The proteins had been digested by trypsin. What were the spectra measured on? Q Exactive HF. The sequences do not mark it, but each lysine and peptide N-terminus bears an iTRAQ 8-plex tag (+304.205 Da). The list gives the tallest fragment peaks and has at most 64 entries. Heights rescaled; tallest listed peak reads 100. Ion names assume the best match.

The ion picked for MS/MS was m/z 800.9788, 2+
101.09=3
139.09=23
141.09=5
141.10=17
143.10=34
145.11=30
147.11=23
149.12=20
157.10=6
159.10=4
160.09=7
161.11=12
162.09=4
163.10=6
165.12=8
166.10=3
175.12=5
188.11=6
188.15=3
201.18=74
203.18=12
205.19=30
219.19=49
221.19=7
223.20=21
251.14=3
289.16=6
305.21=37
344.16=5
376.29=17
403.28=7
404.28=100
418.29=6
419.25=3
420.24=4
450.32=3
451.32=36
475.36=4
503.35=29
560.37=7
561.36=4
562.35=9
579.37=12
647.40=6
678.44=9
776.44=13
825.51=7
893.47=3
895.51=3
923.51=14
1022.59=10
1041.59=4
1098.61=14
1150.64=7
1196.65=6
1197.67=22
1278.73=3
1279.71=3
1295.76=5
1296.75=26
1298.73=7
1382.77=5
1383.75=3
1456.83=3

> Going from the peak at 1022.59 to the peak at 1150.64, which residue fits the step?
A difference of 128.05 is observed; it matches glutamine (Q), residue mass 128.06.

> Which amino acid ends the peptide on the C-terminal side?
K, that is, lysine.

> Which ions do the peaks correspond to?
451.32 y1
579.37 y2
678.44 y3
825.51 y4
1041.59 y6
1098.61 y7
1197.67 y8
404.28 b1
503.35 b2
560.37 b3
647.40 b4
776.44 b5
923.51 b6
1022.59 b7
1150.64 b8
561.36 y2-H2O
562.35 y2-NH3
376.29 a1
475.36 a2
305.21 whole tag

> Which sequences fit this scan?
VVGSEFVQK
Confidence: confident, 99%

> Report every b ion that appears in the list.
b1, b2, b3, b4, b5, b6, b7 and b8.

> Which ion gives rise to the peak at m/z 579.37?
That peak, m/z 579.37, is y2: the last 2 residues (QK), charge 1+.

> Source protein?
26S proteasome regulatory subunit 6B (A0A3Q1ERZ3), residues 229 to 237.

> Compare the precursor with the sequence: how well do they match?
Referenced to the computed m/z of 800.9796, the error is -0.9 ppm.